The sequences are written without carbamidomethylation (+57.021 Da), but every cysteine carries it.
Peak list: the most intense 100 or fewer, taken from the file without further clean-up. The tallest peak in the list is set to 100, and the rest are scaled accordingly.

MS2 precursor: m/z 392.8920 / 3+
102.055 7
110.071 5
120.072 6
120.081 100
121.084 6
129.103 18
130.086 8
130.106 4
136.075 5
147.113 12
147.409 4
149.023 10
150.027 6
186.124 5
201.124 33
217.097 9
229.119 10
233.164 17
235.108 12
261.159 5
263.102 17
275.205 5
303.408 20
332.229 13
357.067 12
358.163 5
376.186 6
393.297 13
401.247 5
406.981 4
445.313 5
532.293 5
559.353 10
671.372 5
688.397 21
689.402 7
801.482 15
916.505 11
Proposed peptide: IFDLENLGKK [99%]
Modified residues: none | Elemental formula: C54H89N13O16 | Calculated monoisotopic mass: 1175.6550 Da | Bonds covered: 9 of 9 | Organism: Homo sapiens | Order not shown by the fragments: none
Peak annotations: imm E = 102.06; imm F = 120.08; imm F iso1 = 121.08; y1-H2O = 129.10; y1-NH3 = 130.09; y1-H2O iso1 = 130.11; y1 = 147.11; internal GK = 186.12; internal DL-CO = 201.12; internal DL = 229.12; a2 = 233.16; internal FD-CO = 235.11; b2 = 261.16; internal FD = 263.10; y2 = 275.21; y3 = 332.23; internal DLE = 358.16; b3 = 376.19; y7++ = 401.25; y4 = 445.31; y9++ = 532.29; y5 = 559.35; y6-NH3 = 671.37; y6 = 688.40; y6 iso1 = 689.40; y7 = 801.48; y8 = 916.51

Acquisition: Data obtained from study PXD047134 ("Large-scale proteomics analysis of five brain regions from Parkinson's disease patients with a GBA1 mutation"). Sample source (organism): Homo sapiens. Sample conditions: material: brain tissue; clinical group: idiopathic Parkinson's disease. Digestion: trypsin. Peptides were fragmented with HCD and the spectra were recorded on Q Exactive HF.